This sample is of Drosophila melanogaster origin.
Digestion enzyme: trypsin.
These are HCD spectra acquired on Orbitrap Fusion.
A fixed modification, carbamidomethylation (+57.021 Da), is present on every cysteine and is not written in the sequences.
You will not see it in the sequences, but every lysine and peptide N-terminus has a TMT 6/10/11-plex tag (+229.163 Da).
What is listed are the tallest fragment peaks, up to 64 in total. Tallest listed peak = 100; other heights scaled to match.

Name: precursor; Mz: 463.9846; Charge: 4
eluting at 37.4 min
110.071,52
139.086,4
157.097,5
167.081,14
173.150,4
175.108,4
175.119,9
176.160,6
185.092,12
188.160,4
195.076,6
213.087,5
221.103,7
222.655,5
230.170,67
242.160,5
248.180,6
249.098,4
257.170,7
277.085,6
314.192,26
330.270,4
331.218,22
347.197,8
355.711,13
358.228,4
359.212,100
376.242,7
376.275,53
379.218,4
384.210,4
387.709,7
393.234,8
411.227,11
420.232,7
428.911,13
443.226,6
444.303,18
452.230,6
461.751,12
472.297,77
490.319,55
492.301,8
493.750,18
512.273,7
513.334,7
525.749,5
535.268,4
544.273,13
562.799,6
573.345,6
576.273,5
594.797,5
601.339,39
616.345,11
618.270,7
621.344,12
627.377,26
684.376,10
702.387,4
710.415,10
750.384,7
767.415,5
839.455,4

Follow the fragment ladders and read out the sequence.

The precursor ion (m/z 463.9846, charge 4+) has a neutral mass of 1851.909 Da.

y ions: C-terminus first, starting mass water plus a proton (19.018):
y1 376.275: +357.257 = K(+229.16)
y2 490.319: +114.044 = N
y3 627.377: +137.058 = H
The last y ion falls 1225.54 short of MH+, which corresponds to a gap of unknown composition

The b ions, taken from the N-terminus, build up from a proton (1.007):
b1 359.212: +358.205 = E with the terminal +229.16
b2 472.297: +113.085 = L/I
b3 601.339: +129.042 = E
b4 702.387: +101.048 = T

Given the precursor mass, the b ion at 702.387 and the y ion at 627.377 break bonds that are 524.16 apart: a gap of unknown composition

From these steps alone: ELET[524.16 Da]HNK. Any L could be I.

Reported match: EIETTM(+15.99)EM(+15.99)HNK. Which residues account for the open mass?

524.16: TM(+15.99)EM(+15.99), 524.161 by calculation
Total: 1851.911 Da calculated, 1851.909 Da from the precursor.

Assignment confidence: very high, 99%
Ion assignments:
  376.275 y1
  490.319 y2
  627.377 y3
  314.192 y3^2+
  387.709 y4^2+
  452.230 y5^2+
  525.749 y6^2+
  576.273 y7^2+
  359.212 b1
  472.297 b2
  601.339 b3
  702.387 b4
  710.415 y4-CH4SO
  355.711 y4-CH4SO^2+
  839.455 y5-CH4SO
  420.232 y5-CH4SO^2+
  443.226 y5-H2O^2+
  493.750 y6-CH4SO^2+
  544.273 y7-CH4SO^2+
  684.376 b4-H2O
  331.218 a1
  444.303 a2
  573.345 a3
  277.085 internal M(+15.99)E
  110.071 imm(H)
  230.170 tag ion